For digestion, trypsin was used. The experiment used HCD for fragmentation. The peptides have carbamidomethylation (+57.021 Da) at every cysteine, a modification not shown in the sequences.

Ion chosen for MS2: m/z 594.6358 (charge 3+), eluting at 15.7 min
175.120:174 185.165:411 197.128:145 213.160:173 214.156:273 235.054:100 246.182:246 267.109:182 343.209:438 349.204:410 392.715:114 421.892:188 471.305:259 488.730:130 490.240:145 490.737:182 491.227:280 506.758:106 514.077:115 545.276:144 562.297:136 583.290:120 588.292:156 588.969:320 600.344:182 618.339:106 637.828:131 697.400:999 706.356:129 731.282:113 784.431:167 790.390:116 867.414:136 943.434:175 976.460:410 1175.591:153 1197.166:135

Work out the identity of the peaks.
175.12  y1+
343.21  y3+
471.31  y4+
600.34  y5+
697.40  y6+
349.20  y6++
784.43  y7+
392.72  y7++
506.76  y9++
1175.59  y10+
588.29  y10++
637.83  y11++
706.36  y12++
490.24  b4-H2O+
491.23  b4-NH3+
867.41  b7-NH3+
490.74  b8-H2O++
214.16  a2+
588.97  precursor-NH3+++
267.11  internal EH

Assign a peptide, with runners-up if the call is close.
QIEHVYNNSPEKPAR - 99%

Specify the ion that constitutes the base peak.
The peak at m/z 697.400 belongs to y6+, i.e. the last 6 residues (PEKPAR), charge 1+.

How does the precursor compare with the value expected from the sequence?
A theoretical m/z of 594.6358 puts the error at 0.0 ppm.